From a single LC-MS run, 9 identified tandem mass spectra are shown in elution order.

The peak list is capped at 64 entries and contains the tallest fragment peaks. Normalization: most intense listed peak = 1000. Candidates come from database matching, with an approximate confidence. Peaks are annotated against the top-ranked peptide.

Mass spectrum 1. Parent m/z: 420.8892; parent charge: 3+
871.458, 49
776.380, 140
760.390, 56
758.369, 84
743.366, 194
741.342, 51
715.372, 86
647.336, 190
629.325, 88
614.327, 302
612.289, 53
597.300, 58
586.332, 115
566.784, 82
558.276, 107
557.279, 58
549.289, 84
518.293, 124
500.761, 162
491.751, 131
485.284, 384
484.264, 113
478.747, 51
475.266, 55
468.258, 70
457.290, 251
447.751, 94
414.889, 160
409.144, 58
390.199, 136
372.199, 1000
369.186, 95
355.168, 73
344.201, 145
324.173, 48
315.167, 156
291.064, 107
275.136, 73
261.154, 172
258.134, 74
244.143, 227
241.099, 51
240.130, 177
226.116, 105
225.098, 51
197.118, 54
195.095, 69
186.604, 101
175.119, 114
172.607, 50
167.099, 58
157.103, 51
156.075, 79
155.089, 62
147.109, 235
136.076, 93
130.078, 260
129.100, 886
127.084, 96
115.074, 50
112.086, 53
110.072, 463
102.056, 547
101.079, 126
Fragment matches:
ion	m/z
y2 +NK	261.154
y3 +E	390.199
y4 +K	518.293
y5 +E	647.336
y5(2+)	324.173
y6 +E	776.380
b4	372.199
b4(2+)	186.604
b5 +L	485.284
b6 +E	614.327
b7 +E	743.366
b8 +K	871.458
b9(2+) +E	500.761
y5-H2O	629.325
y5-H2O(2+)	315.167
y6-H2O	758.369
b4-NH3	355.168
b5-NH3	468.258
b6-NH3	597.300
b9-H2O(2+)	491.751
a5	457.290
a6	586.332
a7	715.372
prec-H2O(3+)	414.889
Imm-E	102.056
Imm-R-NH3	112.086
Leading candidate: RGSALEEKENK
ID confidence: near certain, 99%
Calculated monoisotopic mass: 1259.6470 Da | Bonds covered: 6 of 10 | Order not shown by the fragments: R1-A4, N10-K11

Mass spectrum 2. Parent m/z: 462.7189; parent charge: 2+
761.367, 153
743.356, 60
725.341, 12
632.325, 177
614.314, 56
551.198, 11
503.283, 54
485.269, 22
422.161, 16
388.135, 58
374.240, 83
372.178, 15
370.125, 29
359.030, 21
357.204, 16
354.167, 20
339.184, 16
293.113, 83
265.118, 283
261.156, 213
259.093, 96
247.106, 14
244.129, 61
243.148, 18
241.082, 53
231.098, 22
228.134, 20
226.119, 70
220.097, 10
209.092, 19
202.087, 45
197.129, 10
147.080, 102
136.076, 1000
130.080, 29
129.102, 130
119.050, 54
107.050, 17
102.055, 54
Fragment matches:
ion	m/z
y2 +NK	261.156
y3 +I	374.240
y4 +E	503.283
y5 +E	632.325
y6 +E	761.367
b2 +YE	293.113
b3 +E	422.161
b4 +E	551.198
y1-H2O	129.102
y2-NH3	244.129
y4-H2O	485.269
y5-H2O	614.314
y6-H2O	743.356
y6-H2O(2+)	372.178
a2	265.118
internal-IN	228.134
internal-EE-CO	231.098
internal-EE-H2O	241.082
internal-EE	259.093
internal-EEE-H2O	370.125
internal-EEE	388.135
Imm-E	102.055
Imm-Y	136.076
Leading candidate: YEEEINK
ID confidence: near certain, 99%
Calculated monoisotopic mass: 923.4236 Da | Bonds covered: 5 of 6 | Order not shown by the fragments: N6-K7

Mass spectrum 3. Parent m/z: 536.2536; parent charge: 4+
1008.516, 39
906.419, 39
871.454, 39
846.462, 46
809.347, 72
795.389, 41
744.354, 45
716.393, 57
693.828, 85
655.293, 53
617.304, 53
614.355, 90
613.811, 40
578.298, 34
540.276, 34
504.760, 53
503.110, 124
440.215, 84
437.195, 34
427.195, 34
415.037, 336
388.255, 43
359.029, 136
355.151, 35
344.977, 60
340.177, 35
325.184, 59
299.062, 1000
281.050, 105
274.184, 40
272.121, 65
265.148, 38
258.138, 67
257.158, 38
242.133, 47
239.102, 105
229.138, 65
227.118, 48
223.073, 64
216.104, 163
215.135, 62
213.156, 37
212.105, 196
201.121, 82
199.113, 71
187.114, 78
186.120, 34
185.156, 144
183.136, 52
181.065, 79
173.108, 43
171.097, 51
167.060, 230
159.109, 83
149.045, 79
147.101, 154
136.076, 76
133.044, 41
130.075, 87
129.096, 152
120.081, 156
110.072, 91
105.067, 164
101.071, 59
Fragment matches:
ion	m/z
y3 +LQK	388.255
y5 +PE	614.355
y7 +EQ	871.454
y8 +H	1008.516
y8(2+)	504.760
y9(2+) +F	578.298
y10(2+) +A	613.811
y11(2+) +C(+57.02)	693.828
y12(2+) +T	744.354
b4	427.195
b5 +L	540.276
y3-NH3(2+)	186.120
y15-H2O(2+)	906.419
Imm-Q	101.071
Imm-H	110.072
Imm-F	120.081
Imm-C(cam)	133.044
Leading candidate: SQPNLDTC(+57.02)AFHEQPELQK
ID confidence: near certain, 99%
Calculated monoisotopic mass: 2140.9848 Da | Bonds covered: 10 of 17 | Order not shown by the fragments: S1-N4, E12-Q13, P14-E15, L16-K18

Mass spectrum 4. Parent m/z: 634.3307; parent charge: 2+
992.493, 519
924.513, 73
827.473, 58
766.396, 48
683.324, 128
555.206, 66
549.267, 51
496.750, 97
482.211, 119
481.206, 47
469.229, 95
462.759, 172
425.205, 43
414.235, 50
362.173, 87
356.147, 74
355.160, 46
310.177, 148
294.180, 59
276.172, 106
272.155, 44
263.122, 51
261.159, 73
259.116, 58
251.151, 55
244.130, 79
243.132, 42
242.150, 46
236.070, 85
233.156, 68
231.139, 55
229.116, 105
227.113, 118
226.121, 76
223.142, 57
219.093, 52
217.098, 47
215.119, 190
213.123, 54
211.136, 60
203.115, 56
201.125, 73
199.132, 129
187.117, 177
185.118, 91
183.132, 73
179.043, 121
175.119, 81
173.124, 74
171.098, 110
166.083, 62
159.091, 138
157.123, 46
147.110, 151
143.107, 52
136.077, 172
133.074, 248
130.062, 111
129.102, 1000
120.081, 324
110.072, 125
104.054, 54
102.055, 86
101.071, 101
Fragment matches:
ion	m/z
y1 +K	147.110
y2 +Y	310.177
y3 +D	425.205
y6 +ELV	766.396
y8 +PE	992.493
y8(2+)	496.750
b2 +FK	276.172
y1-H2O	129.102
internal-PEE	356.147
internal-PEEL	469.229
internal-PEELVD	683.324
Imm-E	102.055
Imm-F	120.081
Imm-Y	136.077
Leading candidate: FKPEELVDYK
ID confidence: near certain, 99%
Calculated monoisotopic mass: 1266.6496 Da | Bonds covered: 5 of 9 | Order not shown by the fragments: F1-K2, P3-E4, E5-V7

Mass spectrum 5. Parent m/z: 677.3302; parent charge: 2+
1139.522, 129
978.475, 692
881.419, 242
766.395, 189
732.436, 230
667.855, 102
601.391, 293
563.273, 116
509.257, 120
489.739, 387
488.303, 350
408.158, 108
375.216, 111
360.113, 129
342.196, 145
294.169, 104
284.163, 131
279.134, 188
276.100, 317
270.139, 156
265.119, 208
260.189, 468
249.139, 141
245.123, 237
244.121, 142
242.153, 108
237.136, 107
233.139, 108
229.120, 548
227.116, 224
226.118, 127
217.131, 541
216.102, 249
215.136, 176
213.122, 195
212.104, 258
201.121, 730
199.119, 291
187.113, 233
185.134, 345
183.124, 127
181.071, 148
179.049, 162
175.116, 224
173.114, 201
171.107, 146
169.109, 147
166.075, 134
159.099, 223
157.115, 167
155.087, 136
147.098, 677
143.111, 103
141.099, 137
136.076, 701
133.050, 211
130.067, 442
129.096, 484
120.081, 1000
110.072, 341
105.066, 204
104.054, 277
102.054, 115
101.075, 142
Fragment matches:
ion	m/z
y5	509.257
y8 +GSI	766.395
y9 +D	881.419
y10 +P	978.475
y10(2+)	489.739
y11(2+) +F	563.273
b2 +DL	229.120
a2	201.121
Imm-F	120.081
Leading candidate: DLFPDGSISSSTK
ID confidence: very likely, 90%
Calculated monoisotopic mass: 1352.6460 Da | Bonds covered: 5 of 12 | Order not shown by the fragments: D1-L2, G6-I8, S9-K13

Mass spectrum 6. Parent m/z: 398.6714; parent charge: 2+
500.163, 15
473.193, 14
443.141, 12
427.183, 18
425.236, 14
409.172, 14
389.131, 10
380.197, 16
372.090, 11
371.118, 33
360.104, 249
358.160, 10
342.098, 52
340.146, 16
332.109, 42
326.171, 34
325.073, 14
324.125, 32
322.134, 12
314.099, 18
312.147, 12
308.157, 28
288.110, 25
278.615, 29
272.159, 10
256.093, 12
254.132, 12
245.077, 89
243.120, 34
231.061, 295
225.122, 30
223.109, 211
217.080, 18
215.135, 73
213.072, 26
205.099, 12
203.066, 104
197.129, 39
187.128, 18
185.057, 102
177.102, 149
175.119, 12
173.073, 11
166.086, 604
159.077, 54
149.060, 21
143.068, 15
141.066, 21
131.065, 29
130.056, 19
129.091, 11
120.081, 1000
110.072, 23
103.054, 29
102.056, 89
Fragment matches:
ion	m/z
y1 +F	166.086
y2 +G	223.109
b2 +DD	231.061
b3 +E	360.104
b4 +L	473.193
y2-H2O	205.099
a2	203.066
a3	332.109
internal-TG-H2O	141.066
internal-TG	159.077
internal-DE	245.077
internal-LTG	272.159
internal-DEL	358.160
Imm-E	102.056
Imm-F	120.081
Leading candidate: DDELTGF
ID confidence: very likely, 95%
Calculated monoisotopic mass: 795.3287 Da | Bonds covered: 5 of 6 | Order not shown by the fragments: none

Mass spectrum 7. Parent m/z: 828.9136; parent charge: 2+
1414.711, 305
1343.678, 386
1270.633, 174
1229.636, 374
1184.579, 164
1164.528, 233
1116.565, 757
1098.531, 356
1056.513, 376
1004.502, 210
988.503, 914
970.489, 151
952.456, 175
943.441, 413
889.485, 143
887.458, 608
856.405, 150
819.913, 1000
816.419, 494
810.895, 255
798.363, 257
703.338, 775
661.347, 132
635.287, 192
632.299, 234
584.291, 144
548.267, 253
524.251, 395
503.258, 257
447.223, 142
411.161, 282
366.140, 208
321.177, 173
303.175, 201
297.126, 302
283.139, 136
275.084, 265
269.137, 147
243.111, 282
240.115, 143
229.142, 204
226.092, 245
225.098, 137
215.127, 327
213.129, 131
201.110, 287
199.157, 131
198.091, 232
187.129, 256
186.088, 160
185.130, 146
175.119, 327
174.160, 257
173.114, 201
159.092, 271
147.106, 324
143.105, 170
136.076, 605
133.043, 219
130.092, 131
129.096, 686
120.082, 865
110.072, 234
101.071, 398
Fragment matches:
ion	m/z
y1 +R	175.119
y2 +Q	303.175
y4 +AE	503.258
y5 +E	632.299
y6 +A	703.338
y7 +I	816.419
y8 +A	887.458
y9 +T	988.503
y10 +Q	1116.565
y11 +L	1229.636
y12 +N	1343.678
y13 +A	1414.711
b2 +QN	243.111
y9-H2O	970.489
b2-H2O	225.098
b4-NH3	411.161
b5-NH3	524.251
a1	101.071
prec-H2O(2+)	819.913
internal-AI	185.130
internal-NA	186.088
Leading candidate: QNANLQTAIAEAEQR
ID confidence: very likely, 90%
Calculated monoisotopic mass: 1655.8227 Da | Bonds covered: 12 of 14 | Order not shown by the fragments: Q1-N2, A12-E13
Likely interfering peptide: GGC(+57.02)ITLISSEGYVSSK [z=2] - y3 321.177, y8 856.405, y9 943.441, y10 1056.513

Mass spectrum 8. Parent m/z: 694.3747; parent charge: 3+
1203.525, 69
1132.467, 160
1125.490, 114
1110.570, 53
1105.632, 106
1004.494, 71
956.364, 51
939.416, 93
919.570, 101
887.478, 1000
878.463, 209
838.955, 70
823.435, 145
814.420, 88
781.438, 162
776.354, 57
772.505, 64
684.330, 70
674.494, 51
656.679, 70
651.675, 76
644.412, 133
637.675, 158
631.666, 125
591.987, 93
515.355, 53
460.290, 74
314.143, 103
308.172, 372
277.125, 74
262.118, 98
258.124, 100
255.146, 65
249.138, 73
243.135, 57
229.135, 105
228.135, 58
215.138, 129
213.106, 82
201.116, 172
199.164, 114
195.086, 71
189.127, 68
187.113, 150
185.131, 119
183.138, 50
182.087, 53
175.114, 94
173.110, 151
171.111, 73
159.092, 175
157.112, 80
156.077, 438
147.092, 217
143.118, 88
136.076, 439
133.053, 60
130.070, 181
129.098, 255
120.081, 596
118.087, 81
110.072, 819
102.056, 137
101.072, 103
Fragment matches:
ion	m/z
y5	644.412
y6 +K	772.505
y7 +F	919.570
y7(2+)	460.290
y9 +GE	1105.632
y13(2+)	781.438
y14(2+) +D	838.955
y15(2+) +P	887.478
y15(3+)	591.987
y16(3+) +H	637.675
y17(3+) +G	656.679
b2 +LG	171.111
b3 +H	308.172
a2	143.118
internal-GH	195.086
internal-TL	215.138
internal-LN	228.135
internal-EL	243.135
Imm-Q	101.072
Imm-E	102.056
Imm-H	110.072
Imm-F	120.081
Leading candidate: LGHPDTLNQGEFKELVRK
ID confidence: very likely, 90%
Calculated monoisotopic mass: 2080.1065 Da | Bonds covered: 9 of 17 | Order not shown by the fragments: T6-Q9, G10-E11, E14-K18

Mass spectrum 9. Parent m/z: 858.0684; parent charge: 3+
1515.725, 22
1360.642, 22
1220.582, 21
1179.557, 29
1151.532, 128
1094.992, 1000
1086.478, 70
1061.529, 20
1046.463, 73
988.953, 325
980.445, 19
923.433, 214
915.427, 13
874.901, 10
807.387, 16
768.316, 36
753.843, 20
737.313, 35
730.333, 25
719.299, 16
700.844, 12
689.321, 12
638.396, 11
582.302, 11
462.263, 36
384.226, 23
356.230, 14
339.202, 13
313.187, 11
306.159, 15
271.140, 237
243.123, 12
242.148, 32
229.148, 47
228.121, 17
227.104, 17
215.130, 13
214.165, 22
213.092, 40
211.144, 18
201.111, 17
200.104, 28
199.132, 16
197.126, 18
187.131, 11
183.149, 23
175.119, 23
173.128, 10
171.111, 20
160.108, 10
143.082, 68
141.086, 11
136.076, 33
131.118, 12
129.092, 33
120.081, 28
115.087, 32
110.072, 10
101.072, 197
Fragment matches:
ion	m/z
y1 +R	175.119
y2 +M	306.159
y3 +R	462.263
y5 +C(+57.02)D	737.313
y11(2+)	689.321
y12(2+) +E	753.843
y14(2+) +LE	874.901
y15(2+) +P	923.433
y16(2+) +M	988.953
y17(2+) +D	1046.463
y18(2+) +P	1094.992
y19(2+) +L	1151.532
b2 +AA	143.082
b3 +Q	271.140
b4 +L	384.226
y16-NH3(2+)	980.445
y18-NH3(2+)	1086.478
a2	115.087
a4	356.230
internal-LG	171.111
internal-LP-CO	183.149
internal-AQ	200.104
internal-LP	211.144
internal-QL	242.148
internal-AQL	313.187
internal-QLP	339.202
Imm-Q	101.072
Leading candidate: AAQLPDMPLEELGQQVDC(+57.02)DRMR
ID confidence: near certain, 99%
Calculated monoisotopic mass: 2571.1880 Da | Bonds covered: 13 of 21 | Order not shown by the fragments: L9-E10, L12-D17, C18-D19

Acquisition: This sample is of Homo sapiens origin. Experimental condition: material: saliva. Protease for the digest: trypsin. For these measurements the instrument was Q Exactive.